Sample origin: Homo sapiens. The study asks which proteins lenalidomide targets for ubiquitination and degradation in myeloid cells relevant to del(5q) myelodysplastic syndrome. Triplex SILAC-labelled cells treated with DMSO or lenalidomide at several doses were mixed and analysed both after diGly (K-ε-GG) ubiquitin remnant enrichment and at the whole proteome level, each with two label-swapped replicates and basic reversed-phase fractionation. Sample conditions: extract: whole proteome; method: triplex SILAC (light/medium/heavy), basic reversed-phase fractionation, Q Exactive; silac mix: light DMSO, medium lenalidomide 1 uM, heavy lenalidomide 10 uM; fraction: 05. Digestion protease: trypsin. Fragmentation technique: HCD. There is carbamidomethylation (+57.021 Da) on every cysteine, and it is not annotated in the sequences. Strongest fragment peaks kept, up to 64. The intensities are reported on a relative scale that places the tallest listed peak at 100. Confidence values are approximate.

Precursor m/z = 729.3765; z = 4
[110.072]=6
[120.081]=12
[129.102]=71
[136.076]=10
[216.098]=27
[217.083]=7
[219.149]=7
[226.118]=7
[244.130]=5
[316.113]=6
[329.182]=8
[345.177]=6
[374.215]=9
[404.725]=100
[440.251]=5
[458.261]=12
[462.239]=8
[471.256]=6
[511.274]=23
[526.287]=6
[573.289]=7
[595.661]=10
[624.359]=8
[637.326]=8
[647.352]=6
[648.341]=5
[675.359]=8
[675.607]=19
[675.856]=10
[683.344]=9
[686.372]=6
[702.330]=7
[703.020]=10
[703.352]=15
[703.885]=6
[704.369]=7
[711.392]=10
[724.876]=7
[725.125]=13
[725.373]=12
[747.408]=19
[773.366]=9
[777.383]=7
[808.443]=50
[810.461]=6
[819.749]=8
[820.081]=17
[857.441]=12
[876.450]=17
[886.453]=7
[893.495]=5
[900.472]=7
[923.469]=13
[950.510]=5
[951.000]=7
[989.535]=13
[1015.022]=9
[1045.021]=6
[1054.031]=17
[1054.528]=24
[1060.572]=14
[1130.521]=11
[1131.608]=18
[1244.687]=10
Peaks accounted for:
374.215 → y3
511.274 → y4
624.359 → y5
711.392 → y6
808.443 → y7
404.725 → y7++
923.469 → y8
462.239 → y8++
526.287 → y9++
647.352 → y11++
703.885 → y12++
747.408 → y13++
595.661 → y15+++
1015.022 → y17++
819.749 → y21+++
857.441 → y22+++
675.359 → y23++++
217.083 → b2
345.177 → b3
458.261 → b4
573.289 → b5
702.330 → b6
773.366 → b7
886.453 → b8
1130.521 → b10
1054.031 → b18++
703.020 → b18+++
440.251 → b4-H2O
1045.021 → b18-H2O++
724.876 → prec-H2O++++
725.125 → prec-NH3++++
244.130 → int(DK)
316.113 → int(DEA)
110.072 → imm. H
136.076 → imm. Y
675.607 → y23++++ iso1
675.856 → y23++++ iso2
703.352 → b18+++ iso1
725.373 → prec-NH3++++ iso1
820.081 → y21+++ iso1
1054.528 → b18++ iso1
Sequence: TDKLDEALEDYKSILEKDPSIHQAR 99%
Modified residues: none | Molecular formula: C126H204N34O45 | Bond coverage: 18 of 24 | Protein: Tetratricopeptide repeat protein 1 (TTC1, Q99614) | Protein's organism: Homo sapiens | Observed mass: 2913.477 Da